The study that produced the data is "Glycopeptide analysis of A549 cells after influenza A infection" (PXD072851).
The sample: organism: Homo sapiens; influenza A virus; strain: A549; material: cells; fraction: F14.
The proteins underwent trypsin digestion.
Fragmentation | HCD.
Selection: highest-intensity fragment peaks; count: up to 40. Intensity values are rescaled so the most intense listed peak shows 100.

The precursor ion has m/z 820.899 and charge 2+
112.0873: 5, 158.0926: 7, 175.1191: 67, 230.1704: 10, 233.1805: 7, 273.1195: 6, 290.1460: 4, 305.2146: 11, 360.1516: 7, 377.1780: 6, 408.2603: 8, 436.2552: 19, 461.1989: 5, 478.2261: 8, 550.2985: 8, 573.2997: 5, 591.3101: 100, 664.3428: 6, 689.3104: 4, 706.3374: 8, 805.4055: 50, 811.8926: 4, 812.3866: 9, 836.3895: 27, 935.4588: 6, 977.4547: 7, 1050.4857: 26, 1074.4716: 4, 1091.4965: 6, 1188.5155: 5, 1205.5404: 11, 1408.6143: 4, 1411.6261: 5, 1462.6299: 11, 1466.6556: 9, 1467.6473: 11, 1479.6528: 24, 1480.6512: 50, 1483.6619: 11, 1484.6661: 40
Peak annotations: 175.12 [y1 +R] | 290.15 [y2 +D] | 377.18 [y3 +S] | 478.23 [y4 +T] | 591.31 [y5 +L] | 706.34 [y6 +D] | 805.41 [y7 +V] | 977.45 [y9 +GD] | 1091.50 [y10 +N] | 1205.54 [y11 +N] | 436.26 [b1 +(+304.21)-M] | 550.30 [b2 +N] | 664.34 [b3 +N] | 836.39 [b5 +GD] | 935.46 [b6 +V] | 1050.49 [b7 +D] | 158.09 [y1-NH3] | 273.12 [y2-NH3] | 360.15 [y3-NH3] | 461.20 [y4-NH3] | 573.30 [y5-H2O] | 689.31 [y6-NH3] | 1074.47 [y10-NH3] | 1188.52 [y11-NH3] | 408.26 [a1] | 811.89 [p-H2O^2] | 812.39 [p-NH3^2] | 112.09 [Imm-R-NH3] | 305.21 [whole tag]
Proposed peptide: (+304.21)-MNNGDVDLTSDR [99%]
Formula: C59[13C]7H110N18[15N]2O26S | Bonds covered: 10 of 11 | Protein's organism: Homo sapiens